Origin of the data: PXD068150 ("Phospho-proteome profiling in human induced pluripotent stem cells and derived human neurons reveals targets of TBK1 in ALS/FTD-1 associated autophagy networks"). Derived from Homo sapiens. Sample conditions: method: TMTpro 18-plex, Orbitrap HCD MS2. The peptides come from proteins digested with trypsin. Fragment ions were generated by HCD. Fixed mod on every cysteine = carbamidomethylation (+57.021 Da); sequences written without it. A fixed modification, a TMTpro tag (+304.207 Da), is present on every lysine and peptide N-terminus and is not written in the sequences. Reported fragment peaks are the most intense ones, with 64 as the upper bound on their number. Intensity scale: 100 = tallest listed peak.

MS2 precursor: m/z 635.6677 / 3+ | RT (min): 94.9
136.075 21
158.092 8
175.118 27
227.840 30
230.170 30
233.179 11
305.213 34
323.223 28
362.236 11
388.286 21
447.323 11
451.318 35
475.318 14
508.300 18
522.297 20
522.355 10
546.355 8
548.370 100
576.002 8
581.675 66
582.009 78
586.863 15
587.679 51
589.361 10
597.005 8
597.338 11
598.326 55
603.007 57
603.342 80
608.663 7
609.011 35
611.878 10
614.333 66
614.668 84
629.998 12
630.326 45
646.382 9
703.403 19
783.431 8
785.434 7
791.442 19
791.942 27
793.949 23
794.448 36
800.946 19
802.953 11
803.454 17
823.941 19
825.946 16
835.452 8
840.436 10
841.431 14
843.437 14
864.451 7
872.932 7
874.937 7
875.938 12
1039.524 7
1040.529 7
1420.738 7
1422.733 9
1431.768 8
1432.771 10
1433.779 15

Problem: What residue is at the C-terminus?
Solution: Residue: lysine (K).

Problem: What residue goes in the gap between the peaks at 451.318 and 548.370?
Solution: The residue mass of proline (P) is 97.053, which matches the gap of 97.052.

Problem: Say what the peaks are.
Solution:
y1: 451.318
y2: 548.370
b1: 362.236
b2: 475.318
b3: 589.361
b4: 646.382
b5: 703.403
b8 2+: 522.297
b6-NH3: 783.431
b10-H3PO4 2+: 630.326
a2: 447.323
precursor-H3PO4 3+: 603.007
precursor-CH4SO 3+: 614.333
tag ion: 305.213
precursor-H3PO4 3+ M+1: 603.342
precursor-CH4SO 3+ M+1: 614.668

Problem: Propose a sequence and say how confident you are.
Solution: GINGGPSRM[+15.9949]S[+79.9663]PK
Match confidence: confident

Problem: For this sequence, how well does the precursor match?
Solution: Theory gives m/z 635.6685; the error is then -1.2 ppm.

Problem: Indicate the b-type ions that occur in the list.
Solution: b1, b2, b3, b4, b5 and b8.

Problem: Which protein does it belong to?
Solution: Ataxin-2-like protein (ATXN2L, Q8WWM7), residues 400 to 411.